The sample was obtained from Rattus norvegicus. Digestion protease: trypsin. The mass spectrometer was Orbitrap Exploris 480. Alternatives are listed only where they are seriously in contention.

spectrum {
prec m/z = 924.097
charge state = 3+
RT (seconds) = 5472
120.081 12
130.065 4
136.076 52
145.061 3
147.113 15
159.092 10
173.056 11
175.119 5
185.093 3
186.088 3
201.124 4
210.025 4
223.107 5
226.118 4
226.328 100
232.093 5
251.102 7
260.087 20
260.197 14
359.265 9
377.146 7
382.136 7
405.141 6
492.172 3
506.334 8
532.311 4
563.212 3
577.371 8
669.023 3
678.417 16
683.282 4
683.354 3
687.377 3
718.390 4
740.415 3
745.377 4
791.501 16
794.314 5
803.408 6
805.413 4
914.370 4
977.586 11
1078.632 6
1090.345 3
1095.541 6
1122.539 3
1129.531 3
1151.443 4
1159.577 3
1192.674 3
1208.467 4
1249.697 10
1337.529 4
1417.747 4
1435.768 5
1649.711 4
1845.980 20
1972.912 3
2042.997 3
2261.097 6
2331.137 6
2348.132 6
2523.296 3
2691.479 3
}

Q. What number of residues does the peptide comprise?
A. A total of 26 residues.

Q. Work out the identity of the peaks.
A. y1 +K (147.113), y2 +L (260.197), y3 +V (359.265), y4 +F (506.334), y5 +A (577.371), y6 +T (678.417), y7 +L (791.501), y8 +W (977.586), y9 +T (1078.632), y10 +N (1192.674), y11 +G (1249.697), y19 (2042.997), y20^2+ +F (1095.541), y21 +A (2261.097), y22 +S (2348.132), b2 +DG (173.056), b3 +S (260.087), b11 (1151.443), b12 +G (1208.467), y13-NH3 (1417.747), y21-NH3^2+ (1122.539), y22-NH3 (2331.137), b4-H2O (405.141), b5-H2O (492.172), b6-H2O (563.212), a2 (145.061), a3 (232.093), internal-GQ (186.088), internal-SY-CO (223.107), internal-SY (251.102), F immonium (120.081), Y immonium (136.076), W immonium (159.092)

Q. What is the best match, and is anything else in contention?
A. DGSYSAFGDHNGQGQGNTWLTAFVLK, 99%

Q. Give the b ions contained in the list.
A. b2, b3, b11 and b12.

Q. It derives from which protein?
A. Alpha-1-inhibitor 3 (A1i3, P14046), residues 1025 to 1050; the same sequence is also encoded elsewhere (other genes: 3).

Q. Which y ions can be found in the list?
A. y1, y2, y3, y4, y5, y6, y7, y8, y9, y10, y11, y19, y20, y21 and y22.

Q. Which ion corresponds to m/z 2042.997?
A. Ion: y19. m/z: 2042.997. Corresponds to the last 19 residues (GDHNGQGQGNTWLTAFVLK), charge 1+.